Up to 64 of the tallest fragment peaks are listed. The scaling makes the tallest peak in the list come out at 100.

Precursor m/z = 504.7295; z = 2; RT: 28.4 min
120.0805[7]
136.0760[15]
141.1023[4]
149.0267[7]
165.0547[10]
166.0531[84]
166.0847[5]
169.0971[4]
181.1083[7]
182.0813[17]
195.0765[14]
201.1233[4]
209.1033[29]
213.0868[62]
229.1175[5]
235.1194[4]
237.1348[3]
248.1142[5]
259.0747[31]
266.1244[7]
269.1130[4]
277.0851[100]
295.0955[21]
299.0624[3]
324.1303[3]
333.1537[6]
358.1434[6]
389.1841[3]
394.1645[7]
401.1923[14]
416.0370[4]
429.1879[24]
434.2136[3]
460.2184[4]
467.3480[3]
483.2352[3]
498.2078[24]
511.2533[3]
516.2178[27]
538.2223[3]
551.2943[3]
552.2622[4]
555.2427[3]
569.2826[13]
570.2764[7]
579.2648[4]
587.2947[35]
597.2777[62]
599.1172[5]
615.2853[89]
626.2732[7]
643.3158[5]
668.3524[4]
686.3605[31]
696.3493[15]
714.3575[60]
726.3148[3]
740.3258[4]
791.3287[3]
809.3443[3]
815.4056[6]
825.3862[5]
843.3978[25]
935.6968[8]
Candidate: HAGYSVVEM[+15.9949]
Posterior probability: 99%
Mods: oxidation on M9 | Intensity explained: 70% | Backbone bonds with an ion: 7 of 8 | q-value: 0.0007 | Stretches of unproven order: H1-A2
Peak assignments:
120.0805[7] "?"
136.0760[15] "imm(Y)"
141.1023[4] "?"
149.0267[7] "?"
165.0547[10] "?"
166.0531[84] "y1"
166.0847[5] "?"
169.0971[4] "?"
181.1083[7] "a2"
182.0813[17] "?"
195.0765[14] "?"
201.1233[4] "VE-CO internal"
209.1033[29] "b2"
213.0868[62] "?"
229.1175[5] "VE internal"
235.1194[4] "?"
237.1348[3] "?"
248.1142[5] "b3-H2O"
259.0747[31] "?"
266.1244[7] "b3"
269.1130[4] "?"
277.0851[100] "y2-H2O"
295.0955[21] "y2"
299.0624[3] "?"
324.1303[3] "?"
333.1537[6] "?"
358.1434[6] "?"
389.1841[3] "?"
394.1645[7] "y3"
401.1923[14] "a4"
416.0370[4] "?"
429.1879[24] "b4"
434.2136[3] "?"
460.2184[4] "?"
467.3480[3] "?"
483.2352[3] "?"
498.2078[24] "b5-H2O"
511.2533[3] "?"
516.2178[27] "b5"
538.2223[3] "?"
551.2943[3] "?"
552.2622[4] "?"
555.2427[3] "?"
569.2826[13] "?"
570.2764[7] "?"
579.2648[4] "?"
587.2947[35] "a6"
597.2777[62] "b6-H2O"
599.1172[5] "?"
615.2853[89] "b6"
626.2732[7] "?"
643.3158[5] "?"
668.3524[4] "?"
686.3605[31] "a7"
696.3493[15] "b7-H2O"
714.3575[60] "b7"
726.3148[3] "?"
740.3258[4] "?"
791.3287[3] "?"
809.3443[3] "?"
815.4056[6] "a8"
825.3862[5] "b8-H2O"
843.3978[25] "b8"
935.6968[8] "?"

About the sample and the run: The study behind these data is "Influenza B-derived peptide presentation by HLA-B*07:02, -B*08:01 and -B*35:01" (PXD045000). The specimen is from Homo sapiens. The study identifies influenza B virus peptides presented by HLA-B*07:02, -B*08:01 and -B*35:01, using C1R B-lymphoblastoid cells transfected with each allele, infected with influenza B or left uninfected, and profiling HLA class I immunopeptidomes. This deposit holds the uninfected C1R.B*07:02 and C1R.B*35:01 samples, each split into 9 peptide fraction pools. The spectra come from peptides that were not subjected to protease digestion. Tandem mass spectra were obtained on Q Exactive.